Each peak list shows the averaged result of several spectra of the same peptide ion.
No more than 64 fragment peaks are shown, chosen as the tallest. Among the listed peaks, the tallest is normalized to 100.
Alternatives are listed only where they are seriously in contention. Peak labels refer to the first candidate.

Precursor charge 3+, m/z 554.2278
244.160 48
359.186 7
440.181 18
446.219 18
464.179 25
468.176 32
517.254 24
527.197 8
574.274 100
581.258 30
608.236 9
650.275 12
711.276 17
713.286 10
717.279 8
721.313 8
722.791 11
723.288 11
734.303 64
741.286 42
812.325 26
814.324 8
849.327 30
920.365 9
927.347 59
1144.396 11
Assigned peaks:
* 244.160 = y2+
* 359.186 = y3+
* 440.181 = a4+
* 446.219 = y4+
* 464.179 = b8++
* 468.176 = b4+
* 517.254 = y5+
* 574.274 = y6+
* 581.258 = b5+
* 713.286 = a6+
* 717.279 = y7-NH3+
* 722.791 = y13++
* 723.288 = y13++ isotope
* 734.303 = y7+
* 741.286 = b6+
* 812.325 = b7+
* 849.327 = y8+
* 920.365 = y9+
* 927.347 = b8+
* 1144.396 = b10+
Proposed sequence: SENHIC(+57.02)ADC(+57.02)GASDPK (secure, 99%)
Calculated monoisotopic mass: 1659.6617 Da; Bonds covered: 11 of 14

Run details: The sample was obtained from Zea mays. The spectra were recorded with CID fragmentation.